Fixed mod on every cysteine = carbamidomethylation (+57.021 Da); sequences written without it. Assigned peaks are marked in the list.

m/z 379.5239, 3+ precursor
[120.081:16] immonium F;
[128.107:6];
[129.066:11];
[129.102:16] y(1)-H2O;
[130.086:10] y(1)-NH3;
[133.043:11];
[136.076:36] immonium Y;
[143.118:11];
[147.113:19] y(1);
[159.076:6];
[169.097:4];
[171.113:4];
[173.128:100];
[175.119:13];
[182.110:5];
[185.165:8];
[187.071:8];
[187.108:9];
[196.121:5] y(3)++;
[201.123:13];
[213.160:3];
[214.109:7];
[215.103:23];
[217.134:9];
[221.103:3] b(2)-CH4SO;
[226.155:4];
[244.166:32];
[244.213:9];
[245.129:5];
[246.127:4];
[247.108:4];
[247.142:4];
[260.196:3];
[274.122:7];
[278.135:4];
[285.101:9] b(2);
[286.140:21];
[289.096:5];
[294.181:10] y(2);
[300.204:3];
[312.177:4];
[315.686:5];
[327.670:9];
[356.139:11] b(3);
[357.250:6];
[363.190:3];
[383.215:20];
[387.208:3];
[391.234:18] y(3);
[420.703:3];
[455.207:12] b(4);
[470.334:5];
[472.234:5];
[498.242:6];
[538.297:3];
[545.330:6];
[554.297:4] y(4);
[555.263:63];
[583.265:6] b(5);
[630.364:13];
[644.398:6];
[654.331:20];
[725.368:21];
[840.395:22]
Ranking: {"M(+15.99)HAVQYPFK": "99%"}
Modifications: oxidation on M1
Elemental formula: C53H77N13O13S
Mass error: +1.2 ppm
Intensity explained: 23%
Bonds covered: 7 of 8
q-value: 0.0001
Source protein: Sulfotransferase (EHI_092490, C4LV11)
Organism: Entamoeba histolytica

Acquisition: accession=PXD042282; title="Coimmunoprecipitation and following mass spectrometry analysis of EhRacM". The sample is from Entamoeba histolytica HM-1:IMSS. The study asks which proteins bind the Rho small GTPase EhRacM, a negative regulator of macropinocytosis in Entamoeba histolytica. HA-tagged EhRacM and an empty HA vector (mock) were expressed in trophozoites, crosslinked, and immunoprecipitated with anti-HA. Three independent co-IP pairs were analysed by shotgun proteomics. Sample conditions: strain: HM-1:IMSS; material: trophozoites; genotype: empty vector (pEhEx-HA mock); treatment: DSP crosslinking; medium: BIS medium; extract: anti-HA co-immunoprecipitation eluate. Enzyme used for proteolysis: trypsin. Acquired on Orbitrap Fusion Lumos.